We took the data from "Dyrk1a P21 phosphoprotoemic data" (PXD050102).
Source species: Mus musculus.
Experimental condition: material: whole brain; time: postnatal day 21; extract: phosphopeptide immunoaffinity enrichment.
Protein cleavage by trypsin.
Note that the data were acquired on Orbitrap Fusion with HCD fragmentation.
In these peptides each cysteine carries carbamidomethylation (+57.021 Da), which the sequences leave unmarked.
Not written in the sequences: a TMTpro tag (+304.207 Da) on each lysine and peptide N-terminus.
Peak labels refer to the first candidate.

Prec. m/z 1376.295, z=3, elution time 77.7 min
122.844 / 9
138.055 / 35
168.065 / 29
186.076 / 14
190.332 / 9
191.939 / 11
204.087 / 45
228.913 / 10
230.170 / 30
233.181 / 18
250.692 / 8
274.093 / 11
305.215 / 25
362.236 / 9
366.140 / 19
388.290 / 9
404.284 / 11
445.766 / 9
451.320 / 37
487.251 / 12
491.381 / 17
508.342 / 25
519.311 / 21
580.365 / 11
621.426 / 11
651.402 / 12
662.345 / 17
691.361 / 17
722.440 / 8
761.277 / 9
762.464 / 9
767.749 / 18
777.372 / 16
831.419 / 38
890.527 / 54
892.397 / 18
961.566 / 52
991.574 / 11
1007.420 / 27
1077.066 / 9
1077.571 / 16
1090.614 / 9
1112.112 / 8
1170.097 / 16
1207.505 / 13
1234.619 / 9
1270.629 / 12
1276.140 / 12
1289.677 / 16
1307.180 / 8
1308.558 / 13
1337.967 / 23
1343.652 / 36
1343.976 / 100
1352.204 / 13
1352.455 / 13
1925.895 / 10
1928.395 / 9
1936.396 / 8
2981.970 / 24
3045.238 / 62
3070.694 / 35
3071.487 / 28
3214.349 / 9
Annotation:
y1 451.32
y2 508.34
y3 621.43
y6 961.57
y7 1090.61
y14(2+) 1077.07
y16(2+) 1170.10
y17(2+) 1234.62
b1 362.24
b4 662.35
b5 777.37
b6 892.40
b7 1007.42
b9 1207.51
b10 1308.56
y18-98(2+) 1276.14
parent-98(3+) 1343.65
cleaved tag 305.22
y14(2+) M+1 1077.57
parent-98(3+) M+1 1343.98
Sequence: GGQDDDDAETGLT[Phospho]EGEGEGEEEKEPENLGK (prob. 98%)
Modified residues: phosphorylation on T13; Formula: C148[13C]21H268N37[15N]6O73P; Monoisotopic mass: 4125.8845 Da; Matched intensity: 37%; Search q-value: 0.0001; Measured neutral mass: 4125.863 Da